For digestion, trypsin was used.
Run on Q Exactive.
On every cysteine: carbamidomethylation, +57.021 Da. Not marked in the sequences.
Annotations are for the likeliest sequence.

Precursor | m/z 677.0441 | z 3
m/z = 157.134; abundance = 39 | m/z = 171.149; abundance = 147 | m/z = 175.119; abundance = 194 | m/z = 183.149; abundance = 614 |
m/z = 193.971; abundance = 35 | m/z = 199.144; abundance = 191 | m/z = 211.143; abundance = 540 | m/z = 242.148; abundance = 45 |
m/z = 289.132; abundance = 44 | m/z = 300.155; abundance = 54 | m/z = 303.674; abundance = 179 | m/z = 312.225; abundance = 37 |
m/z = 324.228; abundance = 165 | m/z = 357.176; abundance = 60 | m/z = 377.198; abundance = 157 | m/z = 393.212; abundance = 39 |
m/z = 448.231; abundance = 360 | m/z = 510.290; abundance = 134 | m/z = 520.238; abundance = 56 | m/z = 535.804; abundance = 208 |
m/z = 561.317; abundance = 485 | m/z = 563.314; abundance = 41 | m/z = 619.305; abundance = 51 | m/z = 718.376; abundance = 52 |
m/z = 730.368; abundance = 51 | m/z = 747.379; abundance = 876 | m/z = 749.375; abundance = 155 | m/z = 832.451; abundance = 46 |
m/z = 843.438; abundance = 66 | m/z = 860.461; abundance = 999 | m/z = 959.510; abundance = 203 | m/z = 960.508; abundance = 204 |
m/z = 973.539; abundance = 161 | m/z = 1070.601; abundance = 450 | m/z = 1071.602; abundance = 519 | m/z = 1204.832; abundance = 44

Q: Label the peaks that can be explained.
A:
a2	171.15
y1	175.12
internal-PL-CO	183.15
b2	199.14
internal-PL	211.14
internal-LQ	242.15
y2-NH3	289.13
internal-LAD	300.16
b3	312.23
internal-PLL	324.23
internal-LQD	357.18
y3	377.20
y4	448.23
internal-PLLAD	510.29
y10(2+)	535.80
y5	561.32
y7-NH3	730.37
y7	747.38
a8	832.45
b8-NH3	843.44
b8	860.46
b9	959.51
b9 iso1	960.51
y9	973.54
y10	1070.60
y10 iso1	1071.60

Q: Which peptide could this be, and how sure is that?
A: VVLQDFTGVPLLADIAAMR - almost certain